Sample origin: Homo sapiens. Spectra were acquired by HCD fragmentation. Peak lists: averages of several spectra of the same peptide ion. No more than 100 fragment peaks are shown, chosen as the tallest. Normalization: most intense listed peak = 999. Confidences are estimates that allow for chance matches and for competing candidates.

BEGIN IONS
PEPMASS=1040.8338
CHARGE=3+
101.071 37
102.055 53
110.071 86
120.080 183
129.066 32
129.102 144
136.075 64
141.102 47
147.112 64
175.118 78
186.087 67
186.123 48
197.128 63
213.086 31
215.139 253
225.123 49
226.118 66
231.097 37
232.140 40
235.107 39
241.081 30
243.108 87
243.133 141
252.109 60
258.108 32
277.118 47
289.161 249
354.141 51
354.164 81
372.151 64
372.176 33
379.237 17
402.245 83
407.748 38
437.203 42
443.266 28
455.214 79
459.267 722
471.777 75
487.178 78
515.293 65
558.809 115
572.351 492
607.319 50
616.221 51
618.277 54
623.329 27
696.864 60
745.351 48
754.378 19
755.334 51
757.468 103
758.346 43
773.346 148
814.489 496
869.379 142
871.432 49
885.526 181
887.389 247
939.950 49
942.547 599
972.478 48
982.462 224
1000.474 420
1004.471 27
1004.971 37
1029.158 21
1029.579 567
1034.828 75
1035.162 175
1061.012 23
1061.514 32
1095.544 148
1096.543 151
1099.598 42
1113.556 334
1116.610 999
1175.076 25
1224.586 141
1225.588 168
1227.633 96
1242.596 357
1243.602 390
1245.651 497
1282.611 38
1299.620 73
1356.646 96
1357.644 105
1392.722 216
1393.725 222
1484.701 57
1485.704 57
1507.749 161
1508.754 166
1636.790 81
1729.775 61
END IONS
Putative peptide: EIETYHNLLEGGQEDFESSGAGKIGLGGRG [very high]
Elemental formula: C133H206N38O49
Calculated mass: 3119.4796 Da
Explained intensity: 87%
Source protein: Keratin, type I cytoskeletal 9 (KRT9, P35527)
Protein positions: 450-479
Order taken from the database: E1-I2, T4-H6, K23-G25, L26-G27, R29-G30
Matched peaks: 232.140 y2, 289.161 y3, 459.267 y5, 757.468 y8, 379.237 y8(2+), 814.489 y9, 407.748 y9(2+), 885.526 y10, 443.266 y10(2+), 942.547 y11, 471.777 y11(2+), 1029.579 y12, 515.293 y12(2+), 1116.610 y13, 558.809 y13(2+), 1245.651 y14, 623.329 y14(2+), 1392.722 y15, 696.864 y15(2+), 1507.749 y16, 754.378 y16(2+), 1636.790 y17, 939.950 y20(2+), 1004.471 y21(2+), 1061.012 y22(2+), 243.133 b2, 372.176 b3, 773.346 b6, 887.389 b7, 1000.474 b8, 1113.556 b9, 1242.596 b10, 1299.620 b11, 1356.646 b12, 1484.701 b13, 1227.633 y14-18, 225.123 b2-18, 354.164 b3-18, 455.214 b4-18, 618.277 b5-18, 755.334 b6-18, 869.379 b7-18, 982.462 b8-18, 1095.544 b9-18, 1224.586 b10-18, 102.055 a1, 215.139 a2, 745.351 a6, 972.478 a8, 1034.828 precursor-18(3+), 1035.162 precursor-17(3+), 129.066 GA internal, 186.087 GQ internal, 186.123 GK internal, 213.086 ET-18 internal, 231.097 ET internal, 243.108 GGQ internal, 252.109 HN internal, 258.108 QE internal, 277.118 FE internal, 372.151 EGGQ internal, 101.071 imm. Q, 110.071 imm. H, 120.080 imm. F, 136.075 imm. Y, 1004.971 y21(2+) M+1, 1061.514 y22(2+) M+1, 1096.543 b9-18 M+1, 1225.588 b10-18 M+1, 1243.602 b10 M+1, 1357.644 b12 M+1, 1393.725 y15 M+1, 1485.704 b13 M+1, 1508.754 y16 M+1